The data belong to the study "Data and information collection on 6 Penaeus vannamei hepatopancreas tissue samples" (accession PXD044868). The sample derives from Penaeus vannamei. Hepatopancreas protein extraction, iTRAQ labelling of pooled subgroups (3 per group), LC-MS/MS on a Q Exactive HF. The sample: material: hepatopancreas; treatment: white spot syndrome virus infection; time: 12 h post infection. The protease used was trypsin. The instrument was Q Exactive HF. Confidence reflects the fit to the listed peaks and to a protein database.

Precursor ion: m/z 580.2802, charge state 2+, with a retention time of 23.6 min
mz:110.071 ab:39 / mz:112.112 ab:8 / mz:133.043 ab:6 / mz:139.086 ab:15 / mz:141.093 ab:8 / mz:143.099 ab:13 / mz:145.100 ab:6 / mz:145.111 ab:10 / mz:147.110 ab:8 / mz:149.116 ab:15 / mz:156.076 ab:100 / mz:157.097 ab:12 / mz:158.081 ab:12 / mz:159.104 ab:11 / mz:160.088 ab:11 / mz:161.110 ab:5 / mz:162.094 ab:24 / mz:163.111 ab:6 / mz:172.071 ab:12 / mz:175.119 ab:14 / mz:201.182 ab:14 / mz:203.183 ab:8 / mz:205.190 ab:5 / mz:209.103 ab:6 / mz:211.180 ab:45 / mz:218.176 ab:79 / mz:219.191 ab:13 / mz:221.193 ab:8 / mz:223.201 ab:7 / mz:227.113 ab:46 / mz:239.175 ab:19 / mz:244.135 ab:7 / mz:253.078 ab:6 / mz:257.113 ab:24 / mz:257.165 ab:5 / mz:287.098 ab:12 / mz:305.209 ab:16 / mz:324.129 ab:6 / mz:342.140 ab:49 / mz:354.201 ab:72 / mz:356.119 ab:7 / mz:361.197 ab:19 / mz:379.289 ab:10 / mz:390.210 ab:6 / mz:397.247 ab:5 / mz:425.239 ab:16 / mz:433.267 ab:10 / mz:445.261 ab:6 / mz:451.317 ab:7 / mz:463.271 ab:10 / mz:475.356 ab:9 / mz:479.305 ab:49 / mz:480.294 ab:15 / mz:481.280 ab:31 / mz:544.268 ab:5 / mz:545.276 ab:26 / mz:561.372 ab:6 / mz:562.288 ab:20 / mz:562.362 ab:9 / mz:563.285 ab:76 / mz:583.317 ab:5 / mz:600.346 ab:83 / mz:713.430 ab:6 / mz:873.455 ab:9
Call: NGDC(+57.02)IPISQR
Confidence: very likely, 85%
Mods: carbamidomethylation on C4 | Molecular formula: C46H78N16O17S | Precursor mass error: +0.6 ppm | Intensity explained: 13% | Cleavages seen: 6 of 9 | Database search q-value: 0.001 | Order taken from the database: N1-G2, P6-I7, S8-Q9
Annotated peaks: y5 at 600.35; y1 at 175.12; b2 at 172.07; b3 at 287.10; y7 at 873.46; y6 at 713.43; y3 at 390.21; imm(C(cam)) at 133.04; y5-NH3 at 583.32